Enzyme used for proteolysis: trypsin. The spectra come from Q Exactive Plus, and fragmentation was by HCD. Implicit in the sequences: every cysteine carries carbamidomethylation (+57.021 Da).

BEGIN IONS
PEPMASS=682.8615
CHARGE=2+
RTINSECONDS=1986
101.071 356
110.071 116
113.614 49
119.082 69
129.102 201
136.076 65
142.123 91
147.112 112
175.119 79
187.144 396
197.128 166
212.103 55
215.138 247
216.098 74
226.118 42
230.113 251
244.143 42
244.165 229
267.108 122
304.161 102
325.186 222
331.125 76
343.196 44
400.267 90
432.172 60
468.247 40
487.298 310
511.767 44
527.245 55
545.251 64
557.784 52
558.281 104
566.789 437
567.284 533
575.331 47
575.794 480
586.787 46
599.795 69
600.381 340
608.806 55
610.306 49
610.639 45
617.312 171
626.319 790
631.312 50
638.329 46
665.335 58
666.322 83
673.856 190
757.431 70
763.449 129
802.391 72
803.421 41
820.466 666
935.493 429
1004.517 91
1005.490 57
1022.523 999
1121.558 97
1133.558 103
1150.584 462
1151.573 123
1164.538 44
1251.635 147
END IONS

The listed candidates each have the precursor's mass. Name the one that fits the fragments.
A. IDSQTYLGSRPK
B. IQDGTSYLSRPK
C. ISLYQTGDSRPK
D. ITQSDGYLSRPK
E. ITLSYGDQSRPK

Answer: D (ITQSDGYLSRPK). For the b and y ions, the match counts are 9 for A, 9 for B, 7 for C, 19 for D and 10 for E.

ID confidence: 0.99
Peak labels:
| m/z | ion |
|---|---|
| 1022.523 | y9 |
| 626.319 | y11 2+ |
| 820.466 | y7 |
| 567.284 | y10-NH3 2+ |
| 575.794 | y10 2+ |
| 1150.584 | y10 |
| 566.789 | y10-H2O 2+ |
| 935.493 | y8 |
| 187.144 | a2 |
| 101.071 | imm. Q |
| 600.381 | y5 |
| 487.298 | y4 |
| 230.113 | internal TQ |
| 215.138 | b2 |
| 244.165 | y2 |
| 325.186 | b3-H2O |
| 129.102 | y1-H2O |
| 673.856 | precursor-H2O 2+ |
| 617.312 | y11-H2O 2+ |
| 197.128 | b2-H2O |
| 1251.635 | y11 |
| 763.449 | y6 |
| 147.112 | y1 |
| 1133.558 | y10-NH3 |
| 1121.558 | b10 |
| 1004.517 | y9-H2O |
| 400.267 | y3 |
| 331.125 | internal QSD |
| 216.098 | internal QS |
| 136.076 | imm. Y |
| 545.251 | b5 |
| 432.172 | internal TQSD |
| 1005.490 | y9-NH3 |
| 212.103 | internal TQ-H2O |
| 527.245 | b5-H2O |
| 343.196 | b3 |
| 511.767 | y9 2+ |
| 468.247 | y8 2+ |